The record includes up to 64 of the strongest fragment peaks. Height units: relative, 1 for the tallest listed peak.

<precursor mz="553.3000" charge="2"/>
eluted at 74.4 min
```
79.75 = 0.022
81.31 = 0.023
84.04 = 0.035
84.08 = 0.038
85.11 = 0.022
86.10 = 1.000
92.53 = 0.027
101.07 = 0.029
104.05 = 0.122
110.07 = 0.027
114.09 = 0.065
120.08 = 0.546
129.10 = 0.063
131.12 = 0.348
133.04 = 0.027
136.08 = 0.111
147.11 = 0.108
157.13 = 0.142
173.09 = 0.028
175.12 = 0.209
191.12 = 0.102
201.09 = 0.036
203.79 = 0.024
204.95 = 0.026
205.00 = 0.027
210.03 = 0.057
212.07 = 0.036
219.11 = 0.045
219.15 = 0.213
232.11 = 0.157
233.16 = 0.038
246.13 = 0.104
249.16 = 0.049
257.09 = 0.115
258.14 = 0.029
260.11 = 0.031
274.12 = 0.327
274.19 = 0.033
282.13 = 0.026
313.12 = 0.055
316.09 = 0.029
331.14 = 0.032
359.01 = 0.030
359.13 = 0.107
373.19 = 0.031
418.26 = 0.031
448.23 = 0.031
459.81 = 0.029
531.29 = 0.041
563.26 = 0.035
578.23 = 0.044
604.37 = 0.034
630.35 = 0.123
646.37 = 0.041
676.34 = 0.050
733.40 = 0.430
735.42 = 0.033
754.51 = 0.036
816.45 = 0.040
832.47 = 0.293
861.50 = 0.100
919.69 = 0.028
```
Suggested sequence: LC[Carbamidomethyl]VSC[Carbamidomethyl]LVVR
Reliability: fairly high, 90%
Modified residues: carbamidomethylation on C2 and carbamidomethylation on C5
Molecular formula: C46H84N14O13S2
Theoretical neutral mass: 1104.5784 Da
Mass error: +6.4 ppm
Source protein: Putative Polycomb group protein ASXL2 (ASXL2, Q76L83)
Protein positions: 1427-1435
Precursor neutral mass: 1104.585 Da
Residues whose order the peaks leave open: L1-C2, C5-V7
Peak identities: 86.10 = immonium L/I, 133.04 = immonium C(cam), 175.12 = y(1)+, 246.13 = a(2)+, 274.12 = b(2)+, 274.19 = y(2)+, 373.19 = b(3)+, 646.37 = y(5)+, 733.40 = y(6)+, 832.47 = y(7)+

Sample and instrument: The analysed material came from Homo sapiens. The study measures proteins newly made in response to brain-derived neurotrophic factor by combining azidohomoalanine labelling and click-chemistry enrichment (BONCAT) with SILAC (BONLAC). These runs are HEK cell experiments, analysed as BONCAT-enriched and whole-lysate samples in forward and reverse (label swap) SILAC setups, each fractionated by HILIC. Sample details: material: cultured cells; fraction: HILIC fraction 10. Digestion: trypsin. Fragmentation was carried out by HCD.